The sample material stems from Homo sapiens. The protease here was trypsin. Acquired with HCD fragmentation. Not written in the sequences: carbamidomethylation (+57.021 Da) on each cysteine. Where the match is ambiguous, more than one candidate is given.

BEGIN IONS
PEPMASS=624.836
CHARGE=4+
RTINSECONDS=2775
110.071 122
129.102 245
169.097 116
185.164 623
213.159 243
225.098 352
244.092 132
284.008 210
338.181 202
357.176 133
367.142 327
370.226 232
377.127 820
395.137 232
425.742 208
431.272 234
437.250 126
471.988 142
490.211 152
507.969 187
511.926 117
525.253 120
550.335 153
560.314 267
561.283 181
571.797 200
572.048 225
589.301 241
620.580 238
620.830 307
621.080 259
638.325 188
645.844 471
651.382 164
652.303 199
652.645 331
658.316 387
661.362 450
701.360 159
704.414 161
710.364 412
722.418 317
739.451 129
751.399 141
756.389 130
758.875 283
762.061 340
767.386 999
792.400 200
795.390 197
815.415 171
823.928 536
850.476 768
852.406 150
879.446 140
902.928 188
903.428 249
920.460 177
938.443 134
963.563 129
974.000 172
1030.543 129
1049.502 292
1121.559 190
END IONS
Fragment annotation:
431.272: y3
560.314: y4
661.362: y5
792.400: y6
920.460: y7
1049.502: y8
525.253: y8++
589.301: y9++
645.844: y10++
710.364: y11++
767.386: y12++
511.926: y12+++
823.928: y13++
974.000: y16++
1030.543: y17++
762.061: y19+++
571.797: y19++++
213.159: b2
437.250: b4
550.335: b5
651.382: b6
722.418: b7
850.476: b8
425.742: b8++
963.563: b9
129.102: y1-H2O
903.428: y7-NH3
701.360: y11-H2O++
758.875: y12-NH3++
815.415: y13-NH3++
879.446: y14-NH3++
704.414: b7-H2O
185.164: a2
620.580: precursor-NH3++++
225.098: internal-SH
244.092: internal-NE
338.181: internal-SHL
357.176: internal-LNE
110.071: imm. H
572.048: y19++++ M+1
620.830: precursor-NH3++++ M+1
621.080: precursor-NH3++++ M+2
Top hit: LVSHLTAQLNELKEQMTEQRK [0.99]
Elemental formula: C106H182N32O35S
Calculated mass: 2495.3166 Da
Intensity explained: 70%
Bonds covered: 16 of 20
Taxon: Homo sapiens
Precursor neutral mass: 2495.315 Da